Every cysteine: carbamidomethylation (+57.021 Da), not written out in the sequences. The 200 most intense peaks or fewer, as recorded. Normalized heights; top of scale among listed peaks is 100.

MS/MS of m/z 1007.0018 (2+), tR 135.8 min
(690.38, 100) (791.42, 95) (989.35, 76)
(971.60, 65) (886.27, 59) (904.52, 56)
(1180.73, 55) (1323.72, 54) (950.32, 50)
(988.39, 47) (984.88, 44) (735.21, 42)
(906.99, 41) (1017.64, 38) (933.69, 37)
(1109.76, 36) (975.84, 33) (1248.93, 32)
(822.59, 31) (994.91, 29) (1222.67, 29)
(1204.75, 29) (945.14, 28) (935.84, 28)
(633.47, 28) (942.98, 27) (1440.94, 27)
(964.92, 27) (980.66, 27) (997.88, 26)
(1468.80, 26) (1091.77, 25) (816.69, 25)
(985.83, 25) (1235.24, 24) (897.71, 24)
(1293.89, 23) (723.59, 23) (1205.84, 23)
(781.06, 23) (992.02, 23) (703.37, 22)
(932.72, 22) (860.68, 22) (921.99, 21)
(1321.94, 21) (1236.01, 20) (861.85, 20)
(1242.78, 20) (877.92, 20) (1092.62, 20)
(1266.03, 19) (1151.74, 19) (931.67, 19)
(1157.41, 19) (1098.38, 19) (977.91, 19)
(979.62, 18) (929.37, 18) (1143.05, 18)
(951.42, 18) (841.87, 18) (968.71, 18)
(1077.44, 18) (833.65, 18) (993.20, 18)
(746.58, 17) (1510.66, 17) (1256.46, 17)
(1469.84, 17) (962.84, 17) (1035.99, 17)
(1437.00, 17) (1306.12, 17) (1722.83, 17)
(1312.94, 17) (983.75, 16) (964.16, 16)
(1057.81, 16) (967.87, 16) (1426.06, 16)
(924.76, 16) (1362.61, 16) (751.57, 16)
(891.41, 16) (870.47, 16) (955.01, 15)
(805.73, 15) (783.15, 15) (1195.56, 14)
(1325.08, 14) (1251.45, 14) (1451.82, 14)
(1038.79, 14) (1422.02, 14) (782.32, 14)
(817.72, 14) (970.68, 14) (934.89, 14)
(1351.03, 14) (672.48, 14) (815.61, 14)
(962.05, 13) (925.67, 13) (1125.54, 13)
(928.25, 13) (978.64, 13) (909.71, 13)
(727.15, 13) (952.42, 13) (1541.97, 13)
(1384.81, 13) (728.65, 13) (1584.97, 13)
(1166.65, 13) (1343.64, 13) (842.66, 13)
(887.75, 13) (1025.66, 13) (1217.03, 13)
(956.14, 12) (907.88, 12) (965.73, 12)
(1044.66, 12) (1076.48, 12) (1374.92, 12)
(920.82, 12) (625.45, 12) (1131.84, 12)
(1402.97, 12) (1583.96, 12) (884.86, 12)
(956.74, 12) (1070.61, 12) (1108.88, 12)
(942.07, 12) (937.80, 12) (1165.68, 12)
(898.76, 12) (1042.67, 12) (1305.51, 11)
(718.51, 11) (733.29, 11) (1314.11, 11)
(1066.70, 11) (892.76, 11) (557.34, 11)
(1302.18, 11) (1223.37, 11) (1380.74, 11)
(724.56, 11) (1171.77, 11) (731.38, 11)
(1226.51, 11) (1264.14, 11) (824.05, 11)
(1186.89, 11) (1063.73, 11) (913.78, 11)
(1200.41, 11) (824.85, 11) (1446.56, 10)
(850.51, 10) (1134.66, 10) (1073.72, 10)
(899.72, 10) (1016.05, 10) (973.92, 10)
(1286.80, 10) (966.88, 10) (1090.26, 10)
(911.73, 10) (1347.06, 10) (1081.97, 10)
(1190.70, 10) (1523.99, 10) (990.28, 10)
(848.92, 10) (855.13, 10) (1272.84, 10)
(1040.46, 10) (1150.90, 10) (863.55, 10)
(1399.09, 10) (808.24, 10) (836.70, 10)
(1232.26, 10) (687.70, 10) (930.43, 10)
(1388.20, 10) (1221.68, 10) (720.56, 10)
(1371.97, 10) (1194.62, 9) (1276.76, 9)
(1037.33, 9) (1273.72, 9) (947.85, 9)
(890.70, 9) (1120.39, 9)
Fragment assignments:
690.38	y7
791.42	y8 +T
904.52	y9 +I
1017.64	y10 +L
1180.73	y11 +Y
1222.67	b10
1323.72	b11 +T
1380.74	b12 +G
1722.83	b15 +PNM
703.37	b6-NH3
Call: LDNETFIYLITGPNMSGK
Probability: 99%
Other possibilities: none
Modifications: none | Molecular formula: C90H141N21O29S | Theoretical neutral mass: 2011.9925 Da | Error: -1.7 ppm | Backbone bonds with an ion: 7 of 17 | Order not shown by the fragments: L1-I7, P13-M15, S16-K18

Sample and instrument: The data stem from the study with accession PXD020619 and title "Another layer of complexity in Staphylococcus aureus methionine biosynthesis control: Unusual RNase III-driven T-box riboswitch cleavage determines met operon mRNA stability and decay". Source organism: Staphylococcus aureus subsp. aureus str. Newman. Sample conditions: strain: Newman; material: cells; medium: chemically defined medium without methionine; treatment: methionine addition after methionine deprivation; dose: 10 mM methionine; time: 60 min after methionine addition; method: Orbitrap Elite, label-free. Cleavage enzyme: trypsin. Fragmentation = CID. MS2 resolution: low (0.5 m/z tolerance).